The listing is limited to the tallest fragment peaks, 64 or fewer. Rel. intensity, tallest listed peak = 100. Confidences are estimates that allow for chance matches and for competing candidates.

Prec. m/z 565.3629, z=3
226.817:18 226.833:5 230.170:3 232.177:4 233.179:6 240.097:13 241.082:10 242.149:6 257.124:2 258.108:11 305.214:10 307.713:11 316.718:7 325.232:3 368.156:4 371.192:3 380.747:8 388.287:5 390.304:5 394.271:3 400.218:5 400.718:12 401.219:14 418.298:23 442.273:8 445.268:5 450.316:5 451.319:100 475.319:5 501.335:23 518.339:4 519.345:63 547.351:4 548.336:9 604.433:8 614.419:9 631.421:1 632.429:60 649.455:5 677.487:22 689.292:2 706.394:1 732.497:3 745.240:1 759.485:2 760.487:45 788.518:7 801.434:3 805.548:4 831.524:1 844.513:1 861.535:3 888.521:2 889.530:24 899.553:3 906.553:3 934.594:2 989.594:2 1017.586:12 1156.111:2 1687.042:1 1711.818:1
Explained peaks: 451.319 (y1), 677.487 (y3), 805.548 (y4), 934.594 (y5), 418.298 (b1), 519.345 (b2), 632.429 (b3), 760.487 (b4), 889.530 (b5), 1017.586 (b6), 788.518 (y4-NH3), 501.335 (b2-H2O), 614.419 (b3-H2O), 390.304 (a1), 604.433 (a3), 732.497 (a4), 861.535 (a5), 989.594 (a6), 240.097 (int. QE-H2O), 242.149 (int. LQ), 258.108 (int. QE), 371.192 (int. LQE), 305.214 (tag ion)
Best candidate: [TMTpro]-LTLQEQLLK[TMTpro]
P(correct): 0.99
Alternatives: none found
Modifications: a TMTpro tag on the N-terminus and a TMTpro tag on K9 | Elemental formula: C65[13C]14H138N14[15N]4O21 | Theoretical neutral mass: 1693.0635 Da | Precursor mass error: +2.0 ppm | Share of listed intensity explained: 71% | Backbone bonds with an ion: 7 of 8 | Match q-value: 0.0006 | Measured neutral mass: 1693.067 Da | Residues the ladder does not order: none

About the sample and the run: Proteolysis: trypsin. Data acquired on Orbitrap Fusion Lumos.